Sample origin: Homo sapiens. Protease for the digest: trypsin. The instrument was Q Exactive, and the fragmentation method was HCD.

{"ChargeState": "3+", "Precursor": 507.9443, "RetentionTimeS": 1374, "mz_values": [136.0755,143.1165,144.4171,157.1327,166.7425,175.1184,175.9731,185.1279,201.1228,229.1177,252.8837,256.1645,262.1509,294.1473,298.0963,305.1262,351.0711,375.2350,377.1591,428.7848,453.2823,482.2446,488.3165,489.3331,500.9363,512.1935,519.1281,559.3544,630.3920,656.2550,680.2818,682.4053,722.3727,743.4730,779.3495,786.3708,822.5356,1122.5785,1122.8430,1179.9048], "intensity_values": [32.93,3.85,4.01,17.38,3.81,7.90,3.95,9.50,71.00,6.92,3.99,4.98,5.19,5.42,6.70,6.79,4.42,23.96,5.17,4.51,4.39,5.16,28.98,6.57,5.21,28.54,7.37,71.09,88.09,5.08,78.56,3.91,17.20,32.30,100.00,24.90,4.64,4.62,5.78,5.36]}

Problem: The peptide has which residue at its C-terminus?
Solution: Arginine, R.

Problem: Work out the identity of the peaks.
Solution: 157.13 -> int(IA-CO) | 175.12 -> y1 | 185.13 -> int(IA) | 201.12 -> int(IS) | 256.16 -> int(IAA) | 262.15 -> y2 | 298.10 -> b2 | 305.13 -> b5++ | 375.24 -> y3 | 482.24 -> b9++ | 488.32 -> y4 | 512.19 -> b4 | 559.35 -> y5 | 630.39 -> y6 | 680.28 -> b6 | 743.47 -> y7 | 779.35 -> b7

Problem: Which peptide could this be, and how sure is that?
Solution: HC(+57.02)VDPAVIAAIISR
Conf.: 99%

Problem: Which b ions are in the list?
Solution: b2, b4, b5, b6, b7 and b9.

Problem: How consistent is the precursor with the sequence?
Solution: The mass error is -1.5 ppm, as the calculated m/z is 507.9451.

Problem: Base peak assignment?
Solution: Assignment for m/z 779.3495: b7, i.e. the first 7 residues (HCVDPAV), charge 1+.